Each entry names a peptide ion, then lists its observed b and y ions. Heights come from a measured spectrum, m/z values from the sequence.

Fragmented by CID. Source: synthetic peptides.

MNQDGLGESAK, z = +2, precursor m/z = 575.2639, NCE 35
491.2460 (100) (y5)
904.4371 (94) (y9)
776.3785 (85) (y8)
661.3515 (69) (y7)
509.7436 (51) (y10++)
489.1762 (36) (b4)
246.0907 (30) (b2)
246.1266 (30) (y5++)
452.7222 (27) (y9++)
1018.4800 (24) (y10)
305.1819 (23) (y3)
374.1493 (18) (b3)
659.2817 (18) (b6)
604.3301 (12) (y6)
845.3458 (12) (b8)
434.2245 (12) (y4)
1003.4149 (6) (b10)
218.1499 (5) (y2)
716.3032 (4) (b7)
546.1977 (3) (b5)
932.3778 (3) (b9)
331.1794 (1) (y7++)

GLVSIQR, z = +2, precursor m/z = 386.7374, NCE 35
503.2936 (100) (y4)
602.3621 (87) (y5)
301.6847 (46) (y5++)
270.1812 (44) (b3)
171.1128 (36) (b2)
303.1775 (21) (y2)
416.2616 (18) (y3)
357.2133 (11) (b4)
175.1190 (8) (y1)
470.2973 (8) (b5)
598.3559 (7) (b6)
358.2267 (3) (y6++)
715.4461 (1) (y6)

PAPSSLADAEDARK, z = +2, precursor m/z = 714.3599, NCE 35
630.3149 (100) (y12++)
689.3577 (14) (y6)
875.4218 (9) (y8)
374.2510 (9) (y3)
665.8335 (9) (y13++)
1054.4688 (8) (b11)
739.3621 (7) (b8)
804.3846 (7) (y7)
1259.6227 (5) (y12)
489.2780 (4) (y4)
641.3071 (3) (b13++)
988.5058 (3) (y9)
624.3351 (3) (b7)
553.2980 (3) (b6)
1075.5378 (2) (y10)
538.2725 (2) (y10++)
618.3206 (2) (y5)
939.4418 (1) (b10)
1162.5698 (1) (y11)
353.1819 (1) (b4)
440.2140 (1) (b5)
810.3992 (1) (b9)
438.2145 (1) (y8++)
1281.6069 (1) (b13)
303.2139 (1) (y2)
581.7886 (1) (y11++)
402.6960 (1) (y7++)
1125.5059 (1) (b12)
1330.6598 (1) (y13)
266.1499 (1) (b3)

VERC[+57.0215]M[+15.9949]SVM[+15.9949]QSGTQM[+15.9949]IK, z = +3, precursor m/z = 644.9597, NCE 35
636.3385 (100) (y5)
620.7596 (81) (b10++)
693.3600 (68) (y6)
528.2466 (62) (y9++)
878.3859 (57) (b7)
780.3920 (56) (y7)
908.4506 (39) (y8)
513.2143 (37) (b8++)
1055.4860 (36) (y9)
577.7808 (26) (y10++)
893.8832 (25) (b15++)
577.2436 (25) (b9++)
852.8804 (22) (y14++)
439.6966 (19) (b7++)
545.2501 (16) (b4)
390.1624 (14) (b6++)
1025.4213 (12) (b8)
692.2855 (11) (b5)
779.3174 (11) (b6)
454.7289 (11) (y8++)
407.2323 (9) (y3)
535.2908 (9) (y4)
699.7941 (8) (b12++)
763.8234 (7) (b13++)
385.2194 (6) (b3)
837.3411 (5) (b14++)
774.8299 (4) (y13++)
229.1183 (3) (b2)
347.1836 (3) (y6++)
1153.4799 (2) (b9)
260.1969 (1) (y2)
273.1287 (1) (b4++)
649.2703 (1) (b11++)
204.1198 (1) (y3++)
346.6464 (1) (b5++)
268.1490 (1) (y4++)
1154.5544 (1) (y10)
1398.5811 (1) (b12)

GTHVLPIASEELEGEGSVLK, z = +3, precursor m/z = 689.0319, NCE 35
632.3614 (100) (y6)
503.2718 (84) (b10++)
503.3188 (84) (y5)
624.3351 (79) (b12++)
781.8885 (76) (b15++)
810.3992 (74) (b16++)
567.7931 (73) (b11++)
818.4254 (62) (y8)
446.2973 (45) (y4)
853.9152 (36) (b17++)
717.3672 (25) (b14++)
931.5095 (25) (y9)
260.1969 (19) (y2)
1134.5790 (11) (b11)
789.4617 (11) (b8)
359.2653 (10) (y3)
508.2878 (10) (b5)
1060.5521 (10) (y10)
718.4246 (10) (b7)
638.8170 (7) (y12++)
876.4938 (7) (b9)
1005.5364 (7) (b10)
530.7797 (6) (y10++)
395.2037 (5) (b4)
395.2345 (5) (b8++)
438.7505 (5) (b9++)
466.2584 (4) (y9++)
885.4802 (3) (y17++)
409.7163 (2) (y8++)
605.3406 (2) (b6)
779.4039 (2) (y15++)
296.1353 (2) (b3)
595.3010 (2) (y11++)
1276.6267 (1) (y12)
1189.5947 (1) (y11)
1247.6631 (1) (b12)
1347.6638 (1) (y13)
1619.7911 (1) (b16)
688.8564 (1) (b13++)
689.3828 (1) (y7)

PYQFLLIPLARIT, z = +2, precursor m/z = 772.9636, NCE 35
670.4246 (100) (y6)
875.5026 (52) (b7)
783.5087 (35) (y7)
762.4185 (32) (b6)
656.8925 (27) (b11++)
896.5928 (27) (y8)
713.4344 (26) (b12++)
649.3344 (19) (b5)
389.1819 (12) (b3)
389.2507 (12) (y3)
1156.6765 (9) (b10)
1156.7452 (9) (y10)
1009.6768 (9) (y9)
536.2504 (6) (b4)
1284.8038 (5) (y11)
1312.7776 (3) (b11)
460.2878 (2) (y4)
573.3719 (2) (y5)
233.1496 (1) (y2)
1085.6394 (1) (b9)
972.5553 (1) (b8)
261.1234 (1) (b2)
1447.8672 (1) (y12)